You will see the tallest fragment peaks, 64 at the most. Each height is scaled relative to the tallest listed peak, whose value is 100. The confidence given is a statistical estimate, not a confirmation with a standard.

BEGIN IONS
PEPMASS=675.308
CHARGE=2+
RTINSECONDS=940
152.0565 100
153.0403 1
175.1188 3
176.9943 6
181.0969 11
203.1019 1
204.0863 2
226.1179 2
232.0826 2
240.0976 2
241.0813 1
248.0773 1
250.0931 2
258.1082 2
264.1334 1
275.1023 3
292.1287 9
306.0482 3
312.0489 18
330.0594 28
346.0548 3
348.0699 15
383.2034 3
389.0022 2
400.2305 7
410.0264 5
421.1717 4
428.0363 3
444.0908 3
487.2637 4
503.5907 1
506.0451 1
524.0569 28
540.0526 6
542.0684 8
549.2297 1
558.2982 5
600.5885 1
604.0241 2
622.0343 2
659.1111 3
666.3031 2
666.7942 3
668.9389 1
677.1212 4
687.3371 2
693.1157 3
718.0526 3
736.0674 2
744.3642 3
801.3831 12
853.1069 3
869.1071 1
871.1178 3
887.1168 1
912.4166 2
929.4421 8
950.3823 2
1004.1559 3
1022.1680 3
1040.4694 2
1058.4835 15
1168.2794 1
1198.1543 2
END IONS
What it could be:
* YQEQGGEASPQR, confident, 99%
Formula: C55H84N18O22
Calculated monoisotopic mass: 1348.6008 Da
Cleavages seen: 9 of 11
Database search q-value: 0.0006
Precursor neutral mass: 1348.601 Da
Stretches of unproven order: Y1-Q2, P10-Q11
Fragment matches:
  175.1188 y1
  240.0976 internal GEA-H2O
  258.1082 internal GEA
  264.1334 a2
  275.1023 b2-NH3
  292.1287 b2
  383.2034 y3-NH3
  400.2305 y3
  421.1717 b3
  487.2637 y4
  549.2297 b4
  558.2982 y5
  666.3031 parent-H2O 2+
  666.7942 parent-NH3 2+
  687.3371 y6
  744.3642 y7
  801.3831 y8
  912.4166 y9-NH3
  929.4421 y9
  950.3823 b9
  1040.4694 y10-H2O
  1058.4835 y10

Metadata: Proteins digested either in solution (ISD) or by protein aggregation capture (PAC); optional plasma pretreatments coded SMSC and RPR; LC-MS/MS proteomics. Protein digestion was performed with trypsin. Ions fragmented via HCD.